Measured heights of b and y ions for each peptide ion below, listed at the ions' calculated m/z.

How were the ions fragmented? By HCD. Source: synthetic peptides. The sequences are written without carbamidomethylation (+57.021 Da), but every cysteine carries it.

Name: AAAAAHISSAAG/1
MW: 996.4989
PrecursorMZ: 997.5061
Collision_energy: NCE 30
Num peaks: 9
285.156 7 b4+
356.193 13 b5+
493.252 100 b6+
606.336 59 b7+
642.321 20 y7+
693.368 16 b8+
780.400 12 b9+
851.437 19 b10+
922.474 21 b11+

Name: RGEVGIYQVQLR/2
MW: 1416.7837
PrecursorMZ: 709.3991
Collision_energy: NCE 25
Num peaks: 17
175.119 100 y1+
343.172 41 b3+
416.262 14 y3+
442.241 14 b4+
452.238 17 b8++
499.262 13 b5+
501.772 14 b9++
565.801 17 b10++
612.346 28 b6+
806.452 16 y6+
903.468 59 b8+
976.557 18 y8+
1002.537 38 b9+
1075.626 43 y9+
1130.595 28 b10+
1243.679 59 b11+
1261.690 43 y11+

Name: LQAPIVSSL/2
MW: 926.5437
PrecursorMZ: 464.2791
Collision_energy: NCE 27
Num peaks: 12
132.102 100 y1+
219.134 85 y2+
242.150 33 b2+
306.166 26 y3+
313.187 25 b3+
410.240 9 b4+
523.324 54 b5+
615.371 5 y6+
622.392 38 b6+
686.408 8 y7+
709.424 7 b7+
796.456 61 b8+